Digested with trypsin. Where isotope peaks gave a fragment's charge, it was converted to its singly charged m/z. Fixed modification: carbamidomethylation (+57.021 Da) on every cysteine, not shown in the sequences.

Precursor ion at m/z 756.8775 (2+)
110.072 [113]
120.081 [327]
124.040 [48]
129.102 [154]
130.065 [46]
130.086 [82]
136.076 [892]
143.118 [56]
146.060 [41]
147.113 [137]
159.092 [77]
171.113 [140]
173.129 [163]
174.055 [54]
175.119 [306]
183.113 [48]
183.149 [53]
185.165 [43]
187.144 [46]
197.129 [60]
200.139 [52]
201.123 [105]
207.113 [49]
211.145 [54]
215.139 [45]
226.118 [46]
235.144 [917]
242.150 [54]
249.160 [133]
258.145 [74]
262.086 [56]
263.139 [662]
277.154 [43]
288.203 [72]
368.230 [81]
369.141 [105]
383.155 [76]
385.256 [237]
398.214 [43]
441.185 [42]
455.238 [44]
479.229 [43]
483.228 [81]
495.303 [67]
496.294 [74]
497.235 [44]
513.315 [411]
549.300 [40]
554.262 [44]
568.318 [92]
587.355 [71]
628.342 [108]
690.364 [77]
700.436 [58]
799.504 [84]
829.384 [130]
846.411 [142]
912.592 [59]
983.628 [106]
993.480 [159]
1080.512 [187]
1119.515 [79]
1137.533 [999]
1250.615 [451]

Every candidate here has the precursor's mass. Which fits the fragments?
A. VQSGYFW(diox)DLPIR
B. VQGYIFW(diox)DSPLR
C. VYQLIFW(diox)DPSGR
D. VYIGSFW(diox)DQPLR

D
Matched b and y fragment ions: 3 for A, 3 for B, 3 for C and 11 for D.

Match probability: 90%
Peak assignments: y9 at 1137.53, a2 at 235.14, immonium Y at 136.08, b2 at 263.14, y10 at 1250.62, y4 at 513.32, immonium F at 120.08, y1 at 175.12, y3 at 385.26, y8 at 1080.51, y7 at 993.48, y6 at 846.41, int(IG) at 171.11, int(YI-28) at 249.16, y6-17 at 829.38, y5 at 628.34, y3-17 at 368.23, y9-18 at 1119.52, immonium W at 159.09, int(IGS) at 258.15, y2 at 288.20, y4-18 at 495.30, int(IG-28) at 143.12, int(PL) at 211.15, int(PL-28) at 183.15, int(QP) at 226.12, int(YI) at 277.15